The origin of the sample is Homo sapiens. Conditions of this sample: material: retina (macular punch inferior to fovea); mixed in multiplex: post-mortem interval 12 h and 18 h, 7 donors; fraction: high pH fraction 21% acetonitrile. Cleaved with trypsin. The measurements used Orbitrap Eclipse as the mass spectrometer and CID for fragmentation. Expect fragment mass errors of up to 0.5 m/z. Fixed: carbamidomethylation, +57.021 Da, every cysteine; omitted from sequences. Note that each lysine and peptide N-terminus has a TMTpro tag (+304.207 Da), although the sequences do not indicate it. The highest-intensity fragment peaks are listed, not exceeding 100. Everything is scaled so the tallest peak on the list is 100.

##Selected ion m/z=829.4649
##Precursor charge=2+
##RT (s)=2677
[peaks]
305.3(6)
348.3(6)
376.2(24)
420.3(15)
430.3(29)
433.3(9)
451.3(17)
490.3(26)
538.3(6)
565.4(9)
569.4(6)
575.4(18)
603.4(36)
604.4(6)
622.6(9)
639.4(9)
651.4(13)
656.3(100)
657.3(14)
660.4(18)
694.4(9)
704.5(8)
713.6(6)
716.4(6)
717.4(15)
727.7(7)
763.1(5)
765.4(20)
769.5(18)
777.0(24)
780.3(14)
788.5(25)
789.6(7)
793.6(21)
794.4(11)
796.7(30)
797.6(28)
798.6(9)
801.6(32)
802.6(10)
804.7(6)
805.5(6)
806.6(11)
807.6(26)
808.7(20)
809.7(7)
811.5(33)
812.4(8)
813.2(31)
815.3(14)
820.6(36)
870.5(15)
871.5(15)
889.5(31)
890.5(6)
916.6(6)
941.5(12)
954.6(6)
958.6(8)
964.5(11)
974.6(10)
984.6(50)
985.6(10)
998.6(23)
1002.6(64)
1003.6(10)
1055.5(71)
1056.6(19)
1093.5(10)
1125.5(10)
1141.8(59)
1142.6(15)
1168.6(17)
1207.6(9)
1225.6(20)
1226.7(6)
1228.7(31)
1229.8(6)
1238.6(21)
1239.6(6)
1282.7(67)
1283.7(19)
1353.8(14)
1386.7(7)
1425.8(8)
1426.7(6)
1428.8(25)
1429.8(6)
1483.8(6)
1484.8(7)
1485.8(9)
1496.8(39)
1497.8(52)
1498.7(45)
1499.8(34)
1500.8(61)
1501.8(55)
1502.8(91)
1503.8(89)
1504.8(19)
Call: AGGIGGATIPESAPR, secure
Modifications: only the fixed ones; Molecular formula: C65[13C]7H121N19[15N]2O23; Calculated mass: 1656.9120 Da; Intensity explained: 42%; Protein: Proline-rich protein 36 (PRR36, Q9H6K5); Taxon: Homo sapiens; Neutral mass: 1656.915 Da; Order taken from the database: P10-E11, S12-A13
Annotation: {"348.3": "a1", "376.2": "b1", "430.3": "y4", "433.3": "b2", "490.3": "b3", "575.4": "a4", "603.4": "b4", "604.4": "b4 iso1", "639.4": "y6-NH3", "656.3": "y6", "657.3": "y6 iso1", "660.4": "b5", "717.4": "b6", "769.5": "y7", "788.5": "b7", "789.6": "b7 iso1", "820.6": "precursor-H2O++", "870.5": "y8", "889.5": "b8", "890.5": "b8 iso1", "941.5": "y9", "974.6": "a9", "984.6": "b9-H2O", "985.6": "b9-H2O iso1", "998.6": "y10", "1002.6": "b9", "1003.6": "b9 iso1", "1055.5": "y11", "1056.6": "y11 iso1", "1168.6": "y12", "1225.6": "y13", "1226.7": "y13 iso1", "1228.7": "b11", "1229.8": "b11 iso1", "1282.7": "y14", "1283.7": "y14 iso1", "1386.7": "b13", "1483.8": "b14"}